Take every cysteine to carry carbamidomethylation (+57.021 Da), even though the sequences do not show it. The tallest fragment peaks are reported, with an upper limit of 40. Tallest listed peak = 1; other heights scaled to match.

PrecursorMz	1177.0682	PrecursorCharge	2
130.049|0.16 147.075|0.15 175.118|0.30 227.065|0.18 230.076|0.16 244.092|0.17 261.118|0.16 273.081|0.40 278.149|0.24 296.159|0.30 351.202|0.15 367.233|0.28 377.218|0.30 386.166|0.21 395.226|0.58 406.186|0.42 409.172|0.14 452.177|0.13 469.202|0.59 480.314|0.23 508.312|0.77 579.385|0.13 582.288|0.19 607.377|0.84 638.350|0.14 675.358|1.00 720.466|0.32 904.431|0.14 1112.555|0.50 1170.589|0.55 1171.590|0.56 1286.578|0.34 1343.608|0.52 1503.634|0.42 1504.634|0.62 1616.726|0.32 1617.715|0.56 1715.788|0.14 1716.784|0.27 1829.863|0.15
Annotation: none
What it could be: unidentified
Measured neutral mass: 2352.122 Da

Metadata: Sampled organism(s): Mus musculus. Lysis in 8 M urea/HEPES with phosphatase inhibitors, reduction with DTT, alkylation with iodoacetamide, immobilized trypsin digestion, AssayMAP Bravo desalting and TiO2 phosphopeptide enrichment; LC-MS/MS on a Q Exactive. Sample conditions: extract: phosphopeptides (titanium dioxide enrichment). Cleavage enzyme: trypsin. Tandem mass spectra were obtained on Q Exactive.